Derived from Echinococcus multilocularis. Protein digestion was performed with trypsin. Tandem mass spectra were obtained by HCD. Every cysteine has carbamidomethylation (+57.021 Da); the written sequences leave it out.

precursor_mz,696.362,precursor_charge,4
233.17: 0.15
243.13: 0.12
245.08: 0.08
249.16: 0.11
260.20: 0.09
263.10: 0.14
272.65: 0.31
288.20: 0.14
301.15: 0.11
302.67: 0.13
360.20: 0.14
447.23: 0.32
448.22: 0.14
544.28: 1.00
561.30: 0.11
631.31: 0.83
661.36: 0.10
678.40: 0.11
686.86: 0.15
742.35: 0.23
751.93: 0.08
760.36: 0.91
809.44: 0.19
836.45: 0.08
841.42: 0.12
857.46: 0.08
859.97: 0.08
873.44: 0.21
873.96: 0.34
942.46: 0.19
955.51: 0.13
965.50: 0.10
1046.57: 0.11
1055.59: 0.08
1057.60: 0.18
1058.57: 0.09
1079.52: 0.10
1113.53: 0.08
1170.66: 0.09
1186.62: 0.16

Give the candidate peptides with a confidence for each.
GKDFIMVVRPVIFDEYIESPSGGAR
Confidence: high, 99%

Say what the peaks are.
544.28: y6; 760.36: y8; 631.31: y7; 873.96: b15^2; 447.23: y5; 272.65: y6^2; 742.35: y8-H2O; 873.44: y9; 809.44: b14^2; 448.22: b4; 263.10: int DF; 360.20: y4; 955.51: b16^2; 243.13: int IE; 678.40: b12^2; 561.30: b5; 1046.57: b9; 301.15: b3; 245.08: int DE; 751.93: b13^2

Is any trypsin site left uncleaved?
1 missed, following K2.

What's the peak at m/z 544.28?
Ion: y6. m/z: 544.28. Corresponds to the last 6 residues (PSGGAR), charge 1+.